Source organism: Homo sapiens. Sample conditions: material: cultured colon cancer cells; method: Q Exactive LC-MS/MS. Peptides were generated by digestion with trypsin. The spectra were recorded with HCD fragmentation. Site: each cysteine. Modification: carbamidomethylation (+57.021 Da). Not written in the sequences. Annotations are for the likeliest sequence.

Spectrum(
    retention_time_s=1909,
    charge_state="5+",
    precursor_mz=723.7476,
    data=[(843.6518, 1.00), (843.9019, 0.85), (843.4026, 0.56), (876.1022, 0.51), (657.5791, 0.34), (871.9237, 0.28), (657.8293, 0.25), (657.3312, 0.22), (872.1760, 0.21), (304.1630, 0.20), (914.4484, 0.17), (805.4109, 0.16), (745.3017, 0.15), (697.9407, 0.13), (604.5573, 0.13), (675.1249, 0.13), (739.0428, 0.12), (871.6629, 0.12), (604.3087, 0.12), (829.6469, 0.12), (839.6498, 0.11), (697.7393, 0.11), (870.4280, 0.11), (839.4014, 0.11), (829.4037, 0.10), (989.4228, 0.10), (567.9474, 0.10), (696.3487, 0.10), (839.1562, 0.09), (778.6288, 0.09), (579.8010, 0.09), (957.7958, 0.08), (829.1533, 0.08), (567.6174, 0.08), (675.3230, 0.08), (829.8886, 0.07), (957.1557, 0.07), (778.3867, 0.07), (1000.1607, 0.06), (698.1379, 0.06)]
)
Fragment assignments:
- b(22)^3+, 843.40
- y(21)^3+, 876.10
- y(2), 304.16
- y(22)^3+, 914.45
- y(19)^3+, 805.41
- y(17)^3+, 739.04
- b(9), 989.42
- y(13)^3+ isotope, 567.95
- y(16)^3+, 696.35
- y(9)^2+, 579.80
- y(13)^3+, 567.62
- y(23)^3+, 957.16
- y(24)^3+, 1000.16
Possible sequences:
1) MLGGEEEKDPDAQKKEEERQEALRQQEEER, probability 0.90
Modified residues: none
Formula: C146H240N46O59S
Intensity explained: 31%
Bond coverage: 11 of 29
Source protein: Complexin-2 (CPLX2, Q6PUV4)
Protein's organism: Homo sapiens
Stretches of unproven order: M1-E6, P10-D11, A12-Q13, K15-E17, E18-E21, L23-E28, E29-R30